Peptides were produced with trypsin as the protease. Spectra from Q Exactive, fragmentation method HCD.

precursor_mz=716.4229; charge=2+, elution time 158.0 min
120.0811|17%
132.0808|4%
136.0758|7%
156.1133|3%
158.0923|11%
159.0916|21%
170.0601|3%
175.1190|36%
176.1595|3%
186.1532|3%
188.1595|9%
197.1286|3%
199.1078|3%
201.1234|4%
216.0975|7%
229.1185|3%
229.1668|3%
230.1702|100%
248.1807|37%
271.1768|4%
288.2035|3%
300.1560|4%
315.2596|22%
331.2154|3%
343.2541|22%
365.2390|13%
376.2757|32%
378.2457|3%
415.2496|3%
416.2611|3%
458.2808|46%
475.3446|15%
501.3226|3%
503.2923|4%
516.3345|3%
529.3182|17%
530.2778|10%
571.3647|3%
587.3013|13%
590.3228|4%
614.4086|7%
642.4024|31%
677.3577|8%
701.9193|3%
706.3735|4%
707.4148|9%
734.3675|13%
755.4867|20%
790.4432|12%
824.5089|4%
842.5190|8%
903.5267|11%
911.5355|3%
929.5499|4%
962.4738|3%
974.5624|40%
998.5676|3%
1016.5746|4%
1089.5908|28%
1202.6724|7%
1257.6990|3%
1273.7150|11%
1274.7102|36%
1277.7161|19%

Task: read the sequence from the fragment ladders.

Precursor record: m/z 716.4229 | charge 2+ | neutral mass 1430.831 Da.

The y ladder begins at 19.018 (water plus a proton) and is read from the C-terminus:
y1 175.1190: +156.1012 = R
y2 288.2035: +113.0845 = L/I
y3 416.2611: +128.0576 = Q
y4 503.2923: +87.0312 = S
y5 590.3228: +87.0305 = S
y6 677.3577: +87.0349 = S
y7 790.4432: +113.0855 = L/I
y8 903.5267: +113.0835 = L/I
y9 974.5624: +71.0357 = A
y10 1089.5908: +115.0284 = D
From: last y ion; to: whole peptide (MH+); difference: 342.25 = L/I with the terminal +229.16

With a proton (1.007) as the starting point, the b ladder from the N-terminus reads:
b1 343.2541: +342.2468 = L/I with the terminal +229.16
b2 458.2808: +115.0267 = D
b3 529.3182: +71.0374 = A
b4 642.4024: +113.0842 = L/I
b5 755.4867: +113.0843 = L/I
b6 842.5190: +87.0323 = S
b7 929.5499: +87.0309 = S
b8 1016.5746: +87.0247 = S
Whole peptide (MH+, less water) minus the last b ion: 397.25 = unidentified residues

Matched peptide: [TMT6plex]-IDALLSSSQIR. Calculated mass: 1430.830 Da. Caveat: nothing in these steps tells L from I.

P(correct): 0.99
Peak labels: 158.0923 y1-NH3, 175.1190 y1, 201.1234 internal LS, 216.0975 internal SQ, 230.1702 whole tag, 271.1768 y2-NH3, 288.2035 y2, 300.1560 internal DAL, 315.2596 a1, 343.2541 b1, 416.2611 y3, 458.2808 b2, 501.3226 a3, 503.2923 y4, 529.3182 b3, 590.3228 y5, 614.4086 a4, 642.4024 b4, 677.3577 y6, 707.4148 precursor-H2O²⁺, 755.4867 b5, 790.4432 y7, 824.5089 b6-H2O, 842.5190 b6, 903.5267 y8, 911.5355 b7-H2O, 929.5499 b7, 974.5624 y9, 998.5676 b8-H2O, 1016.5746 b8, 1089.5908 y10